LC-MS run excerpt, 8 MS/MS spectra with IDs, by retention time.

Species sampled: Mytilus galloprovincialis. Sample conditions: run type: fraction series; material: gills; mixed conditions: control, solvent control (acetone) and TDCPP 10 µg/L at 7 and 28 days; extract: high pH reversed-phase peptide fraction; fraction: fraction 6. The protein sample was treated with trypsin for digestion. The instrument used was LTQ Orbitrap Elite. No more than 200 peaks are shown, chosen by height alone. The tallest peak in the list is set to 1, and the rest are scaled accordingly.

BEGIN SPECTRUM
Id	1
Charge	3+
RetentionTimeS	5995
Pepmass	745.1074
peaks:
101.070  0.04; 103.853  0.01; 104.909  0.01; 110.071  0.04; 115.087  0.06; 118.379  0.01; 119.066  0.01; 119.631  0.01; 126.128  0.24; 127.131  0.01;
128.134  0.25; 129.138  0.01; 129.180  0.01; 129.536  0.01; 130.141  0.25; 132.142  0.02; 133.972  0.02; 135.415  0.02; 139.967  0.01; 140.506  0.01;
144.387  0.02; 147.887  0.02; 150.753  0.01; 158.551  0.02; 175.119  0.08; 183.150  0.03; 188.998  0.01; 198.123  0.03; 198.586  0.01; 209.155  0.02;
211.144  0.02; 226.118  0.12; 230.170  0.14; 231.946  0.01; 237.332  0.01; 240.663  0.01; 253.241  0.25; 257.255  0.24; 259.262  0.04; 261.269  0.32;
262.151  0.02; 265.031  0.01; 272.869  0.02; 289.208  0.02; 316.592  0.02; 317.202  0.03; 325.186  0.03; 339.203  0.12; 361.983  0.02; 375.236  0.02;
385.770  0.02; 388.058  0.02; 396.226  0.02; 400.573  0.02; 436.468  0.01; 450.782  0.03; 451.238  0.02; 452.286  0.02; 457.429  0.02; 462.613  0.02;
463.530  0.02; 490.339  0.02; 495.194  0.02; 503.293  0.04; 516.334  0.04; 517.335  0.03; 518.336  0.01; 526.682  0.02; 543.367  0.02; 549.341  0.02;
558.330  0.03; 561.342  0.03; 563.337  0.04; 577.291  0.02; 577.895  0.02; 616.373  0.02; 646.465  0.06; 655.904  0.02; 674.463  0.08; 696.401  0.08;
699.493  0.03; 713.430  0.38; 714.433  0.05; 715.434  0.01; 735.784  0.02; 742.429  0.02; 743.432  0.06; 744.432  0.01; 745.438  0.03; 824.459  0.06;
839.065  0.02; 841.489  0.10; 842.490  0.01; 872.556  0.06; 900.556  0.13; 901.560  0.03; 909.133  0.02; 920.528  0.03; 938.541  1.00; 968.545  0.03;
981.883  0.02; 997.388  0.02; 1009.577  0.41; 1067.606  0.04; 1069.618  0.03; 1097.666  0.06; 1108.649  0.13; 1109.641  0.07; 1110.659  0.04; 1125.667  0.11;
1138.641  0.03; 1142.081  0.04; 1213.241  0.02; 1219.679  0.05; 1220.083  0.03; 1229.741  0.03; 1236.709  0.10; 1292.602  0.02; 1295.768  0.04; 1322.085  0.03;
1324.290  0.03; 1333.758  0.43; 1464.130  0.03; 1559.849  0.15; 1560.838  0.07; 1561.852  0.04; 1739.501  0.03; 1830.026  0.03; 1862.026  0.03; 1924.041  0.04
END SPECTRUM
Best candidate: (tmt)-SK(tmt)PEPQVAPQPLQLSR
Confidence in the match: near certain
Modifications: a TMT 6/10/11-plex tag on the N-terminus and a TMT 6/10/11-plex tag on K2; Calculated monoisotopic mass: 2232.2996 Da; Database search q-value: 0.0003
Ions assigned:
175.119: y1+
262.151: y2+
375.236: y3+
503.293: y4+
616.373: y5+
713.430: y6+
841.489: y7+
938.541: y8+
1009.577: y9+
1108.649: y10+
1236.709: y11+
1333.758: y12+
1559.849: y14+
317.202: b1+
674.463: b2+
900.556: b4+
450.782: b4++
1125.667: b6+
563.337: b6++
1295.768: b8+
696.401: y6-NH3+
824.459: y7-NH3+
920.528: y8-H2O+
1219.679: y11-NH3+
289.208: a1+
646.465: a2+
872.556: a4+
1097.666: a6+
183.150: internal PL-CO
198.123: internal PQ-CO
211.144: internal PL
226.118: internal PQ
325.186: internal PQV
339.203: internal QPL
396.226: internal PQVA
452.286: internal PLQL
101.070: imm(Q)
230.170: tag ion
126.128: tag reporter
127.131: tag reporter
128.134: tag reporter
129.138: tag reporter
130.141: tag reporter
714.433: y6+ 13C
715.434: y6+ 13C2
842.490: y7+ 13C
901.560: b4+ 13C

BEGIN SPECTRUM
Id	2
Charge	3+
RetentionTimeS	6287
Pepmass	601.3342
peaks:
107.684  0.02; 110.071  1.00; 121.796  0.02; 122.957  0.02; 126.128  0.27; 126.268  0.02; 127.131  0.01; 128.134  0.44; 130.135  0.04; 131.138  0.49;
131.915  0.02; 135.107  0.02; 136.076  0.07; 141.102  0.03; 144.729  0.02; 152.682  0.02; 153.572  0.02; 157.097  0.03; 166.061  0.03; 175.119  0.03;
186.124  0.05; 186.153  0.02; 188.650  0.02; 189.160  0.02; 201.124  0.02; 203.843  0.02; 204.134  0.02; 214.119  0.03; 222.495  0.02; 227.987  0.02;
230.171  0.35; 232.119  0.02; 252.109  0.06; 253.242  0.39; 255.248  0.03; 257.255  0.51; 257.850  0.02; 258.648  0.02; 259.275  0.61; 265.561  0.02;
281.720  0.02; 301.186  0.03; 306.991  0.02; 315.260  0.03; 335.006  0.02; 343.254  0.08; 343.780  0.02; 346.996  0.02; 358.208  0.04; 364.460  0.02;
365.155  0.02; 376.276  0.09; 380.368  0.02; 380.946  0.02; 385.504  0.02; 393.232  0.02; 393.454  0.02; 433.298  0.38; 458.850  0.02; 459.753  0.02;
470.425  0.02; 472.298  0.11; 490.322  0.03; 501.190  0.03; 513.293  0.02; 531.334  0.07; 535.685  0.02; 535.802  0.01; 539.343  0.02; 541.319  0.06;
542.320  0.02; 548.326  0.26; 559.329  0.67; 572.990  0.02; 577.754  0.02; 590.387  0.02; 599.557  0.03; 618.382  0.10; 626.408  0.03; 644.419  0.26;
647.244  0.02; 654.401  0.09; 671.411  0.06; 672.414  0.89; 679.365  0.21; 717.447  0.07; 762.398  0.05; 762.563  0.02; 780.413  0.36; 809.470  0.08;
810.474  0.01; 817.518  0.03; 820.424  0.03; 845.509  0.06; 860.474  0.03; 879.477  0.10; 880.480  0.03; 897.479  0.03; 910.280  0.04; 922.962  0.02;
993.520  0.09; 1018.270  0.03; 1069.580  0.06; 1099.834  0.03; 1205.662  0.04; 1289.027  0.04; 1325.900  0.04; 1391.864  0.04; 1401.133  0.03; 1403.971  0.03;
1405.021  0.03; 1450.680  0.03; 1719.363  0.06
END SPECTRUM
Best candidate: (tmt)-LESIHNVTMDGK(tmt)
Confidence in the match: near certain
Modifications: a TMT 6/10/11-plex tag on the N-terminus and a TMT 6/10/11-plex tag on K12; Calculated monoisotopic mass: 1800.9810 Da; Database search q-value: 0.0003
Ions assigned:
376.276: y1+
433.298: y2+
548.326: y3+
679.365: y4+
780.413: y5+
879.477: y6+
993.520: y7+
343.254: b1+
472.298: b2+
559.329: b3+
672.414: b4+
809.470: b5+
762.398: y5-H2O+
541.319: b3-H2O+
654.401: b4-H2O+
315.260: a1+
531.334: a3+
644.419: a4+
186.124: internal NV-CO
201.124: internal SI
214.119: internal NV
252.109: internal HN
110.071: imm(H)
230.171: tag ion
126.128: tag reporter
127.131: tag reporter
128.134: tag reporter
130.135: tag reporter
131.138: tag reporter
542.320: b3-H2O+ 13C
810.474: b5+ 13C
880.480: y6+ 13C

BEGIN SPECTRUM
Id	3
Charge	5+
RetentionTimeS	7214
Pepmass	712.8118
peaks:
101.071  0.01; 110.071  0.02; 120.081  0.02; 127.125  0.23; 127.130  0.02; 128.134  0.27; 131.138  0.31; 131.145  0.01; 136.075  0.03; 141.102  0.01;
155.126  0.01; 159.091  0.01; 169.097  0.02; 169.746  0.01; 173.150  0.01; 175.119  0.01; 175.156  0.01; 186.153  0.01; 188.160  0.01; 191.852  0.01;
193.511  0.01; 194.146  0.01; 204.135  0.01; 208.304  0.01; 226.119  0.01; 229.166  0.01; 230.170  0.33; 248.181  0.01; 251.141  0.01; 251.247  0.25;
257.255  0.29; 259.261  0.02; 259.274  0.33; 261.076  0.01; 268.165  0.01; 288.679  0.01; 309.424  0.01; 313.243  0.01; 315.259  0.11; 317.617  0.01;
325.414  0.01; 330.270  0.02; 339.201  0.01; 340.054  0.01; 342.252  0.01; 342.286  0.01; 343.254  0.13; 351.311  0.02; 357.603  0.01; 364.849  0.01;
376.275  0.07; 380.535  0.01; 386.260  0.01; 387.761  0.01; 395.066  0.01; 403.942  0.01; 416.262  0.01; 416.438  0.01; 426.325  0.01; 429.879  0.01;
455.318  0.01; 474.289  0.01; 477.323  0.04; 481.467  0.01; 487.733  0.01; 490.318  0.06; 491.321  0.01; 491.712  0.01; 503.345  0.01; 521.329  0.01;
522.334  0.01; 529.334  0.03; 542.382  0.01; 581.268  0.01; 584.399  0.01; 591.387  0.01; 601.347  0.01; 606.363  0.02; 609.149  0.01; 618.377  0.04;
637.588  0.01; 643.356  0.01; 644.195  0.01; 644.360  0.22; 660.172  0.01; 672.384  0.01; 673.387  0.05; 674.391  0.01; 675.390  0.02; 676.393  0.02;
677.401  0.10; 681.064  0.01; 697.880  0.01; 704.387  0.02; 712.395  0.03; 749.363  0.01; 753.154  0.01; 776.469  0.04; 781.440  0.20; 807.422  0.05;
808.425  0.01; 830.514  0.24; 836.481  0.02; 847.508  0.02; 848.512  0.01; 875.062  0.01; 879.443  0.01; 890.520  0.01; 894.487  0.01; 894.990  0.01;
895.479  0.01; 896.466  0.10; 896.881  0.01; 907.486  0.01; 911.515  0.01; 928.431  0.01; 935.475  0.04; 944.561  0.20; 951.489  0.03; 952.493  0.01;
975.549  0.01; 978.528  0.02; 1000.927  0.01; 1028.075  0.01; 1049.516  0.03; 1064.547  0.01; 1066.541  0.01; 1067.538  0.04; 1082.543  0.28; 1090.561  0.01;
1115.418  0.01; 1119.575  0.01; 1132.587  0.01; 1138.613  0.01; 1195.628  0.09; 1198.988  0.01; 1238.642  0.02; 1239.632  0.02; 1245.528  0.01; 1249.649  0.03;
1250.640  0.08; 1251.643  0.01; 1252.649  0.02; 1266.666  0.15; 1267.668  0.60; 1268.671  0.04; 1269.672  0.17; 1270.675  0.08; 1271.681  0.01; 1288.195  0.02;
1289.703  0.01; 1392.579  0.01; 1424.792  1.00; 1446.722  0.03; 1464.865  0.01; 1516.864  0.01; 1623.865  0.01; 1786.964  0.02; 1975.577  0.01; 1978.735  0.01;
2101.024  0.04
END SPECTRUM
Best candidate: (tmt)-K(tmt)QDPPDRDISIGPAFYK(tmt)PAVAETK(tmt)
Confidence in the match: very likely
Modifications: a TMT 6/10/11-plex tag on the N-terminus, a TMT 6/10/11-plex tag on K1, a TMT 6/10/11-plex tag on K17 and a TMT 6/10/11-plex tag on K24; Calculated monoisotopic mass: 3559.0221 Da; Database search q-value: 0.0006
Ions assigned:
376.275: y1+
477.323: y2+
606.363: y3+
677.401: y4+
339.201: y4++
776.469: y5+
847.508: y6+
944.561: y7+
890.520: y12++
830.514: b3+
101.071: imm(Q)
120.081: imm(F)
136.075: imm(Y)
230.170: tag ion
127.125: tag reporter
127.130: tag reporter
128.134: tag reporter
131.138: tag reporter
131.145: tag reporter
848.512: y6+ 13C
Probably co-isolated: (tmt)-IWDYQNK(tmt), charge 2, m/z 712.90; its peaks: y2+ 490.318, b2+ 529.334, y3+ 618.377, b3+ 644.360, y4+ 781.440, b4+ 807.422, y5+ 896.466, y6+ 1082.543

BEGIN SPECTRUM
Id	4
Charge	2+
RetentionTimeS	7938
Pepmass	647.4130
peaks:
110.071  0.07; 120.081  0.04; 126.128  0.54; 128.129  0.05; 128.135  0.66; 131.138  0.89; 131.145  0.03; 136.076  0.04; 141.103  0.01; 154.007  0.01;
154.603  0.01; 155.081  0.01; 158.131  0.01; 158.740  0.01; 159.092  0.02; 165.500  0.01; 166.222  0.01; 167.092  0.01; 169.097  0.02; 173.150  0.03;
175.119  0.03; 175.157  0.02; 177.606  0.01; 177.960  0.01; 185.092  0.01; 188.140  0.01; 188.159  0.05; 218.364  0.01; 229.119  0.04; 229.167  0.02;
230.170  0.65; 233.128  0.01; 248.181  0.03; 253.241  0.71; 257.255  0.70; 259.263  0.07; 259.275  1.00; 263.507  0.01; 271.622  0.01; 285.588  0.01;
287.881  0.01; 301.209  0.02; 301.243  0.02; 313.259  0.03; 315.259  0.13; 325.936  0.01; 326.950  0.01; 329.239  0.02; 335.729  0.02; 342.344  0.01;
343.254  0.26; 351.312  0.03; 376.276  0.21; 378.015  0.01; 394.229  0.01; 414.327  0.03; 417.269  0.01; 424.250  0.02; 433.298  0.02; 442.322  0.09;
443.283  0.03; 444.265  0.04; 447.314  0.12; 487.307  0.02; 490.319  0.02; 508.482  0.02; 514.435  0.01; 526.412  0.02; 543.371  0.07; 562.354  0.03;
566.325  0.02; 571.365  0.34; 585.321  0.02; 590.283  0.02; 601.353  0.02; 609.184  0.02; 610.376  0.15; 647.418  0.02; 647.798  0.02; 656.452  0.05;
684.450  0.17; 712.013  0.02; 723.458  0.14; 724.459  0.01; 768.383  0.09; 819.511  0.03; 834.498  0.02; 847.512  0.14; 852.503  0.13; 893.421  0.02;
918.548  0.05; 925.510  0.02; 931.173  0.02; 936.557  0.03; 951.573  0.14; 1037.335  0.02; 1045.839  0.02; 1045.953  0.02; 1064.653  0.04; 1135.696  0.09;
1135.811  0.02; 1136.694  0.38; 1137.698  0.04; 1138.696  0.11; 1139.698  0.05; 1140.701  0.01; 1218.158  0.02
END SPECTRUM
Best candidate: (tmt)-LVELYAK(tmt)
Confidence in the match: near certain
Modifications: a TMT 6/10/11-plex tag on the N-terminus and a TMT 6/10/11-plex tag on K7; Calculated monoisotopic mass: 1292.8110 Da; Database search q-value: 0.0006
Ions assigned:
376.276: y1+
447.314: y2+
610.376: y3+
723.458: y4+
852.503: y5+
951.573: y6+
343.254: b1+
442.322: b2+
571.365: b3+
684.450: b4+
847.512: b5+
918.548: b6+
834.498: y5-H2O+
315.259: a1+
414.327: a2+
543.371: a3+
656.452: a4+
136.076: imm(Y)
230.170: tag ion
126.128: tag reporter
128.129: tag reporter
128.135: tag reporter
131.138: tag reporter
131.145: tag reporter
724.459: y4+ 13C

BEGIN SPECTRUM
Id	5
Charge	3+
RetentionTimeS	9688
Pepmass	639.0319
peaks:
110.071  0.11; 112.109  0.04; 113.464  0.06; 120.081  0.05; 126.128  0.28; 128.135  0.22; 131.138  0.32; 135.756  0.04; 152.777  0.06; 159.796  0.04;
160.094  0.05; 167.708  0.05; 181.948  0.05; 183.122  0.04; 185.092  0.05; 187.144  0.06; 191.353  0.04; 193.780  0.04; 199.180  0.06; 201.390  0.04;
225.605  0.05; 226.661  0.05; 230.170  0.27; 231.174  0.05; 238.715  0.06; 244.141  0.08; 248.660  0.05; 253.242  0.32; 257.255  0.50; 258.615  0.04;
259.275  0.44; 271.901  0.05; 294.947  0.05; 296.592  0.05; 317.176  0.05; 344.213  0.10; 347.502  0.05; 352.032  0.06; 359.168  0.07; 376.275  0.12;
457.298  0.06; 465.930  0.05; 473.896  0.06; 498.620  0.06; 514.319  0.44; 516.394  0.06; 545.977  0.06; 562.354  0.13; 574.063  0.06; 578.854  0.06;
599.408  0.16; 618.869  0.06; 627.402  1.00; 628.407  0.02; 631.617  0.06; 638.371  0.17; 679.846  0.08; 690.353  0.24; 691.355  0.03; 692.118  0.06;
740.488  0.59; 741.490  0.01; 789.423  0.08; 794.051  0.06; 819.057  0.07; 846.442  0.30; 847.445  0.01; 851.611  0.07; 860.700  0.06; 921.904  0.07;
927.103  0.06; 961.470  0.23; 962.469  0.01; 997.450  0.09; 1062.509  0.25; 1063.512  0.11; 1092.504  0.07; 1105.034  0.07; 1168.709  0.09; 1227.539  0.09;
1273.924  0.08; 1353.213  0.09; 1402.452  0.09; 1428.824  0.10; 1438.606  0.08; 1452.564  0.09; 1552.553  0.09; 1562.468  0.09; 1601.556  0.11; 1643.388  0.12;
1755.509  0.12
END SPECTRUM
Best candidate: (tmt)-NIGIIITDGVSNINSR
Confidence in the match: near certain
Modifications: a TMT 6/10/11-plex tag on the N-terminus; Calculated monoisotopic mass: 1914.0737 Da; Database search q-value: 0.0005
Ions assigned:
690.353: y6+
789.423: y7+
846.442: y8+
961.470: y9+
1062.509: y10+
344.213: b1+
457.298: b2+
514.319: b3+
627.402: b4+
740.488: b5+
244.141: y2-H2O+
359.168: y3-NH3+
599.408: a4+
230.170: tag ion
126.128: tag reporter
128.135: tag reporter
131.138: tag reporter
231.174: tag ion 13C
628.407: b4+ 13C
691.355: y6+ 13C
741.490: b5+ 13C
847.445: y8+ 13C
962.469: y9+ 13C
1063.512: y10+ 13C

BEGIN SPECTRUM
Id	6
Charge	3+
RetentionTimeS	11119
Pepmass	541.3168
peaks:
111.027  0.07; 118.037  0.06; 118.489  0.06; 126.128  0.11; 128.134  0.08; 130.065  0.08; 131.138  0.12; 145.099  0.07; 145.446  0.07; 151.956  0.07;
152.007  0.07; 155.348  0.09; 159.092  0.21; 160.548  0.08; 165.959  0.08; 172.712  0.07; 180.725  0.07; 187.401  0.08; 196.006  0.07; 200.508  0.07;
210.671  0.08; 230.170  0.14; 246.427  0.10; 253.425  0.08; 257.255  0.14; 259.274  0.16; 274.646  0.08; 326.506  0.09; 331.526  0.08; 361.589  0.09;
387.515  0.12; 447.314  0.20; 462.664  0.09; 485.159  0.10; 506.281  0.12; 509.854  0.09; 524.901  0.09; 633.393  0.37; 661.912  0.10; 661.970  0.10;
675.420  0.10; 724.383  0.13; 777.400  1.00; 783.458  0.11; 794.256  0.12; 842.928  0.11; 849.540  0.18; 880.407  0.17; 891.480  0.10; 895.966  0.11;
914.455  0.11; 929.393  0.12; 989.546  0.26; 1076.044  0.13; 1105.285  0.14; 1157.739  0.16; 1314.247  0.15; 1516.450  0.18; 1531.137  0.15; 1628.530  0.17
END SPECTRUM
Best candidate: (tmt)-FEVGDLVWAK(tmt)
Confidence in the match: very likely
Modifications: a TMT 6/10/11-plex tag on the N-terminus and a TMT 6/10/11-plex tag on K10; Calculated monoisotopic mass: 1620.9281 Da; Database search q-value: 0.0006
Ions assigned:
447.314: y2+
633.393: y3+
506.281: b2+
777.400: b5+
989.546: b7+
159.092: imm(W)
230.170: tag ion
126.128: tag reporter
128.134: tag reporter
131.138: tag reporter

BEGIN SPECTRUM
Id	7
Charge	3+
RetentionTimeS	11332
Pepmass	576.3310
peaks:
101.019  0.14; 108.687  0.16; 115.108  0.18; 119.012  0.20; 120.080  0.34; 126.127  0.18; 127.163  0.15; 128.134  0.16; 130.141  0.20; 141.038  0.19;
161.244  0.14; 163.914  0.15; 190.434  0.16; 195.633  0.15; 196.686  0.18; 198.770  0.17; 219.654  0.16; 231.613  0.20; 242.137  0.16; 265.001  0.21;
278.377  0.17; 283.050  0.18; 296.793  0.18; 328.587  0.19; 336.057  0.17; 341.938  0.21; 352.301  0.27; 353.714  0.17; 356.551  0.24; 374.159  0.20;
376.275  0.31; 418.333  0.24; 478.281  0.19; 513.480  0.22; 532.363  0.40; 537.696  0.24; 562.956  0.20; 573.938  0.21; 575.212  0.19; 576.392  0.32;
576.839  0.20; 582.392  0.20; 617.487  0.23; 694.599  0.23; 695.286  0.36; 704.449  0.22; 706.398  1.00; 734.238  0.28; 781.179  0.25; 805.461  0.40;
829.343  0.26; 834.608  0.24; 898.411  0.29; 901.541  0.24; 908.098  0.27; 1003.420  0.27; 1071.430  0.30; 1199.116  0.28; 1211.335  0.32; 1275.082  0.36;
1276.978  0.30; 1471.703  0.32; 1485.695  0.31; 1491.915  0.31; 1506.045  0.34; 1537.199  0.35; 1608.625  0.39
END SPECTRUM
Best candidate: (tmt)-TFLDVFDQGVK(tmt)
Confidence in the match: very likely
Modifications: a TMT 6/10/11-plex tag on the N-terminus and a TMT 6/10/11-plex tag on K11; Calculated monoisotopic mass: 1725.9707 Da; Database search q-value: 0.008
Ions assigned:
376.275: y1+
532.363: y3+
478.281: b2+
706.398: b4+
805.461: b5+
120.080: imm(F)
126.127: tag reporter
128.134: tag reporter
130.141: tag reporter

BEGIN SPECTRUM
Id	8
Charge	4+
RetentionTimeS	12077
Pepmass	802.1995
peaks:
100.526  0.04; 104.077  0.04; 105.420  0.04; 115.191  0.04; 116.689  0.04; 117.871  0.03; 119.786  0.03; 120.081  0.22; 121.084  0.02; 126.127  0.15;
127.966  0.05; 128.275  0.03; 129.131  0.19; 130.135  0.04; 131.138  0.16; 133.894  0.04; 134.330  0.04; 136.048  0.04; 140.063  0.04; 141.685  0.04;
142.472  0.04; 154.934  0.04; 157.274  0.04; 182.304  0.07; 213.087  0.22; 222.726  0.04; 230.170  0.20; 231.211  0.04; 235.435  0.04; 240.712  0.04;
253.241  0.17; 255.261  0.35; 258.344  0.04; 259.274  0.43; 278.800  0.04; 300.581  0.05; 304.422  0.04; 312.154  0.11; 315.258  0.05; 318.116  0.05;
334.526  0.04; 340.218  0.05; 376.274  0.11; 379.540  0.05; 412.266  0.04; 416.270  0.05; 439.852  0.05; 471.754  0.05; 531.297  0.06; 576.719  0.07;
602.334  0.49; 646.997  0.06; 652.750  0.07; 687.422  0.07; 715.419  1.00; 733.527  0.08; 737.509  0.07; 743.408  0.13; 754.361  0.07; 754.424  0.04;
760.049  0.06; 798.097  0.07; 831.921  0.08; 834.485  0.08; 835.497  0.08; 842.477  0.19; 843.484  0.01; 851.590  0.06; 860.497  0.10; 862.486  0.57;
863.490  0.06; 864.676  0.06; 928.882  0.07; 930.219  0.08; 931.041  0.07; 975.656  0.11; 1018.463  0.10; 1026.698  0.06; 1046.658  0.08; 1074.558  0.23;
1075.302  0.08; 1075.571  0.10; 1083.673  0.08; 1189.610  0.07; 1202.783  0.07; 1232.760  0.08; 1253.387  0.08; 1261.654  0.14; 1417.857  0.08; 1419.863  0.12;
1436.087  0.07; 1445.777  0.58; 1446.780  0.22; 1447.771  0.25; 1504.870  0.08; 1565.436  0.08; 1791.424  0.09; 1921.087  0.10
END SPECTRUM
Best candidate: (tmt)-DVSALFPDVVNC(cam)IQTDNLELK(tmt)K(tmt)
Confidence in the match: very likely
Modifications: a TMT 6/10/11-plex tag on the N-terminus, carbamidomethylation on C12, a TMT 6/10/11-plex tag on K21 and a TMT 6/10/11-plex tag on K22; Calculated monoisotopic mass: 3204.7673 Da; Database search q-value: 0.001
Ions assigned:
376.274: y1+
733.527: y2+
975.656: y4+
1202.783: y6+
531.297: b3+
602.334: b4+
715.419: b5+
862.486: b6+
1074.558: b8+
416.270: a2+
687.422: a5+
834.485: a6+
312.154: internal PDV
120.081: imm(F)
230.170: tag ion
126.127: tag reporter
129.131: tag reporter
130.135: tag reporter
131.138: tag reporter
121.084: imm(F) 13C
863.490: b6+ 13C